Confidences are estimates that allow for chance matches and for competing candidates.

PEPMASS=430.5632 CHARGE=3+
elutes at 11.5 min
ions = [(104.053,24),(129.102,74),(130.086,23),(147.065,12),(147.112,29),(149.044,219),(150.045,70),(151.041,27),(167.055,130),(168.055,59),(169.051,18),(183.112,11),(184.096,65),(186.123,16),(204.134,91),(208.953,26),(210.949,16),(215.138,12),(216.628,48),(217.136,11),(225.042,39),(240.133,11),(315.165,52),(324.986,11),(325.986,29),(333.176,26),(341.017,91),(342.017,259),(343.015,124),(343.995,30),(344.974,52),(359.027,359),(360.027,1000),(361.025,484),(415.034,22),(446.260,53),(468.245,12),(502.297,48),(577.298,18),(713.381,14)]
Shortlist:
* KELNK[Succinyl]MLEGK - 80%
* K[Succinyl]ELNKMLEGK - 5%
These differ only in where the modification sits.
Species: Mus musculus
Fragment assignments, taking the likeliest candidate: 147.11 -> y1, 204.13 -> y2, 333.18 -> y3, 446.26 -> y4, 577.30 -> y5, 713.38 -> b5, 129.10 -> y1-H2O, 130.09 -> y1-NH3, 186.12 -> y2-H2O, 315.17 -> y3-H2O, 240.13 -> b2-H2O, 468.25 -> b4-NH3, 104.05 -> imm(M)

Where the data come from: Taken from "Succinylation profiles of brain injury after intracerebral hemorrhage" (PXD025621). organism=Mus musculus. The enzyme used for digestion was trypsin. Run on Q Exactive HF, fragmented with HCD.